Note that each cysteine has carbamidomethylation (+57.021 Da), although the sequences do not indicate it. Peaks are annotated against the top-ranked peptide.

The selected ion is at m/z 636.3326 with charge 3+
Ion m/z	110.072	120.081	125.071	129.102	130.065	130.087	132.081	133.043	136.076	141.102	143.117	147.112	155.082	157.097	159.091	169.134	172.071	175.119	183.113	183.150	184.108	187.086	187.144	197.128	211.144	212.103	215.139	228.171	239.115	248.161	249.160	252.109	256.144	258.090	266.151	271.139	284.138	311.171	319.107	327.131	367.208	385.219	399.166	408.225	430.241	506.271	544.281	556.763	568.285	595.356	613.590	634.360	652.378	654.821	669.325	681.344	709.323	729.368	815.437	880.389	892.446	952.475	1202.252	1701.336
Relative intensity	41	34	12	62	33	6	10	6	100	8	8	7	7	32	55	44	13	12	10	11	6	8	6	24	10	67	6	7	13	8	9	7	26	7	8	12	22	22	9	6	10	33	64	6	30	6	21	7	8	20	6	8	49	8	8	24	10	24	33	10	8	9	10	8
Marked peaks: 110.072 imm H, 129.102 a2, 130.087 y1-NH3, 136.076 imm Y, 147.112 y1, 155.082 internal GP, 157.097 b2, 159.091 imm W, 172.071 internal GN, 183.150 internal PL-CO, 184.108 y3-H2O(2+), 211.144 internal PL, 212.103 internal NP, 239.115 internal HT, 248.161 y2, 256.144 internal PW-CO, 271.139 b3, 284.138 internal PW, 311.171 internal PNV, 327.131 internal DPN, 367.208 y3-H2O, 385.219 y3, 399.166 internal PWD, 408.225 y7(2+), 595.356 y5, 634.360 y6-H2O, 652.378 y6, 815.437 y7, 880.389 b8
Shortlist:
1. VGNPWDPNVLYGPLHTK - high, 99%
Modified residues: none; Chemical formula: C89H131N23O24; Calculated monoisotopic mass: 1905.9737 Da; Precursor mass error: +1.2 ppm; Share of listed intensity explained: 63%; Taxon: Homo sapiens; Order not fixed by the main ion series: V1-G2, P4-N8, V9-L10, P13-L14

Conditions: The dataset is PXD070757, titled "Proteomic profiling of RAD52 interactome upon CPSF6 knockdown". Taxon: Homo sapiens. The sample: strain: HEK293T; material: cells; genotype: control shRNA; extract: anti-FLAG immunoprecipitation. Protease for the digest: trypsin. Acquisition details: instrument Q Exactive, fragmentation HCD.